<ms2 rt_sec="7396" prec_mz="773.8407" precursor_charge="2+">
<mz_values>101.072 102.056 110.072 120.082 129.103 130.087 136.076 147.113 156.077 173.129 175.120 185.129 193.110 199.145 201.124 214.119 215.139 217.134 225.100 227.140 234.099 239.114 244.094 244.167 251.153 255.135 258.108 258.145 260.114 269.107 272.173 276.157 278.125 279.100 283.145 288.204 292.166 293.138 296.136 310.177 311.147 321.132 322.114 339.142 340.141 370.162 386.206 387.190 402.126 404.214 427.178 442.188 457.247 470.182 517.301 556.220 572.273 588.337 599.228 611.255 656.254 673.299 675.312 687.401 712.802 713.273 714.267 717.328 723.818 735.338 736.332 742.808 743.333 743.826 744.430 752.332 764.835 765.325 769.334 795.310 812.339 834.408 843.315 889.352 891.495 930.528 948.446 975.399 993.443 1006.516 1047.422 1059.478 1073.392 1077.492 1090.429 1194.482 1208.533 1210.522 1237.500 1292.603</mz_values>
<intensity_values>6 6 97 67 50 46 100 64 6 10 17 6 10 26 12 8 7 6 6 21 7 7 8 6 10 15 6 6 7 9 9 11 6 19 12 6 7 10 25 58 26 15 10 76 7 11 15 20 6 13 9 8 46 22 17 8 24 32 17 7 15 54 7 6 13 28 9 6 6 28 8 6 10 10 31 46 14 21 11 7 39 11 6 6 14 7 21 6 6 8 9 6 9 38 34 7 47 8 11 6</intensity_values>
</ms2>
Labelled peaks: y1 at 147.11 | y2 at 310.18 | y3 at 457.25 | y4 at 572.27 | y5 at 735.34 | y6 at 834.41 | y7 at 948.45 | y8 at 1077.49 | y9 at 1208.53 | y10²⁺ at 673.30 | y11²⁺ at 723.82 | b3 at 339.14 | b4 at 470.18 | b5 at 599.23 | b6 at 713.27 | b7 at 812.34 | b8 at 975.40 | b9 at 1090.43 | b10 at 1237.50 | y1-H2O at 129.10 | y1-NH3 at 130.09 | y2-H2O at 292.17 | y5-H2O at 717.33 | y8-H2O at 1059.48 | b3-H2O at 321.13 | b7-NH3 at 795.31 | a3 at 311.15 | a4 at 442.19 | p-H2O²⁺ at 764.84 | p-NH3²⁺ at 765.33 | internal NV at 214.12 | internal TH at 239.11 | internal EN at 244.09 | internal HM at 269.11 | internal YD at 279.10 | immonium E at 102.06 | immonium H at 110.07 | immonium F at 120.08 | immonium Y at 136.08
Hits:
- (carb)-GTHMENVYDFYK (0.99)
Chemical formula: C69H95N17O22S | Mass error: +7.1 ppm | Source protein: Hydroxymethylglutaryl-CoA synthase, mitochondrial (HMGCS2, P54868) | Organism: Homo sapiens | Measured neutral mass: 1545.667 Da

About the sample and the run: The sample under study is from Homo sapiens. The proteins had been digested by trypsin. Which fragmentation method? HCD.